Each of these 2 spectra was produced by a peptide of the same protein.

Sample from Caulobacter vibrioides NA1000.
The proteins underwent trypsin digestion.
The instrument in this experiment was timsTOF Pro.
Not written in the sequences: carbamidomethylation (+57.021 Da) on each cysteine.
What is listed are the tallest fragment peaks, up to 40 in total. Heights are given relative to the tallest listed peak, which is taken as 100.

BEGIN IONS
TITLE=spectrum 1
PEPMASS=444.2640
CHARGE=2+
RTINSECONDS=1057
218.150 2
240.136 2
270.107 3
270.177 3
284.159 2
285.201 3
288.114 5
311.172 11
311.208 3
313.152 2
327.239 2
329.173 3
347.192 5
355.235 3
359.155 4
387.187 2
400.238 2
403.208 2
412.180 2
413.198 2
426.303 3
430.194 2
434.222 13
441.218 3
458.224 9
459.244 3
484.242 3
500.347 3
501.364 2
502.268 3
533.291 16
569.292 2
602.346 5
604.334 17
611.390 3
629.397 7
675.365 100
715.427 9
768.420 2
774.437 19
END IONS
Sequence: LVAAVSEAK
How sure: 99%
Peak identities: 218.150: y2 | 327.239: a4 | 347.192: y3 | 355.235: b4 | 387.187: int. AVSE | 434.222: y4 | 533.291: y5 | 604.334: y6 | 675.365: y7 | 774.437: y8

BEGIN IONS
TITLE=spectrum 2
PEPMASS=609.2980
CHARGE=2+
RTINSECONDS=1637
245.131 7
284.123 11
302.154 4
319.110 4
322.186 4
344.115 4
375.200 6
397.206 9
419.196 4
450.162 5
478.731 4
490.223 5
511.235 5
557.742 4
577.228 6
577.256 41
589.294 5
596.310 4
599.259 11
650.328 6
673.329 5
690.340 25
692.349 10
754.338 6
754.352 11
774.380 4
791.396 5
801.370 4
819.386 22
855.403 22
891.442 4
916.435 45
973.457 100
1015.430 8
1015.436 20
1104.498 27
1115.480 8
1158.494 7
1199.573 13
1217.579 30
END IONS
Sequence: LMGPELSDEAR
How sure: 99%
Peak identities: 245.131: b2 | 284.123: int. GPE | 302.154: b3 | 375.200: y3 | 397.206: int. GPEL | 490.223: y4 | 577.256: y5 | 690.340: y6 | 801.370: y7-H2O | 819.386: y7 | 916.435: y8 | 973.457: y9 | 1104.498: y10 | 1217.579: p

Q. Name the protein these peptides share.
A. Palmitoyl-protein thioesterase ABHD10, mitochondrial (CCNA_01105, A0A0H3C5J8).

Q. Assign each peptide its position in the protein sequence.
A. LMGPELSDEAR (135-145), LVAAVSEAK (240-248).

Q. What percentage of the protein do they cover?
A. They cover 7% of the protein, 20 of its 290 residues.